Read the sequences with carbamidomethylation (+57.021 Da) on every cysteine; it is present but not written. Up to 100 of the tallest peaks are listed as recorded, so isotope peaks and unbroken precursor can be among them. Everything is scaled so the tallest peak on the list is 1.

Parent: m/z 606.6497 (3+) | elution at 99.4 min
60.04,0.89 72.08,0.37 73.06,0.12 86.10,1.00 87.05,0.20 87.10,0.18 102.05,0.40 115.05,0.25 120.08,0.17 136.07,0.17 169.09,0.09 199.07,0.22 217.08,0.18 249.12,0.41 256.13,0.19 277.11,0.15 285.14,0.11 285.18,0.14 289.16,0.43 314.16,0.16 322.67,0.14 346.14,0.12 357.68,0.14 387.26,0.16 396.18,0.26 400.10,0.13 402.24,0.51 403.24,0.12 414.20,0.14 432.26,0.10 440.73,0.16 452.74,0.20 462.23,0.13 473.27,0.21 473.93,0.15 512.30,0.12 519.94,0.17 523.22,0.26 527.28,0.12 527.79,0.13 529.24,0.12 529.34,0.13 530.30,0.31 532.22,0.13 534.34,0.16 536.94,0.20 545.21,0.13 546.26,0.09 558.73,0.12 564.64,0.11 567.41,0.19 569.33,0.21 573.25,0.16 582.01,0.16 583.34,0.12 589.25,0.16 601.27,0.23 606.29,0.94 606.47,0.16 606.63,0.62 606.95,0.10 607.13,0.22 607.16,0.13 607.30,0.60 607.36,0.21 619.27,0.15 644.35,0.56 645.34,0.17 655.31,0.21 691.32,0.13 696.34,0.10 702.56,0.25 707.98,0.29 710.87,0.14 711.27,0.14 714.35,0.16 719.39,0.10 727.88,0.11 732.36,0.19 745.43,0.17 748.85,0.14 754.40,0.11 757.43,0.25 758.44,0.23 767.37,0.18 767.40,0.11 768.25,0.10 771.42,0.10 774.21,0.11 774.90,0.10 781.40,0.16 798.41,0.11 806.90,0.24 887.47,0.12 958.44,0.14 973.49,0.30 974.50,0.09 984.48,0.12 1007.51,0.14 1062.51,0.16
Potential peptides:
1. EFSPASLLSELNQIGGR	0.99
PTMs: none | Elemental formula: C79H128N22O27 | Precursor mass error: -2.6 ppm | Share of listed intensity explained: 37% | Cleavages seen: 11 of 16 | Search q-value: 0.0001 | Observed mass: 1816.927 Da | Stretches of unproven order: E1-F2, P4-A5, S9-E10, G15-R17
Annotated peaks: 60.04 [S immonium], 86.10 [L/I immonium], 87.05 [N immonium], 102.05 [a1], 120.08 [F immonium], 249.12 [a2], 256.13 [SPA internal], 277.11 [b2], 289.16 [y3], 314.16 [y6-NH3 2+], 322.67 [y6 2+], 346.14 [b3-H2O], 402.24 [y4], 403.24 [y4 iso1], 530.30 [y5], 532.22 [b5], 569.33 [PASLLS internal], 601.27 [b6-H2O], 619.27 [b6], 644.35 [y6], 714.35 [b7-H2O], 719.39 [y14-NH3 2+], 727.88 [y14 2+], 732.36 [b7], 757.43 [y7], 771.42 [y15 2+], 973.49 [y9], 974.50 [y9 iso1]

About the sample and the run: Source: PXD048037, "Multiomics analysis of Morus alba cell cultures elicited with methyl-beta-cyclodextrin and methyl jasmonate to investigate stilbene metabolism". The origin of the sample is Morus alba. Conditions of this sample: material: suspension culture cells; extract: total protein, phenol extraction, tryptic digest. Proteolysis was carried out with trypsin. Spectra were acquired by CID fragmentation; the instrument was 6550 iFunnel Q-TOF LC/MS.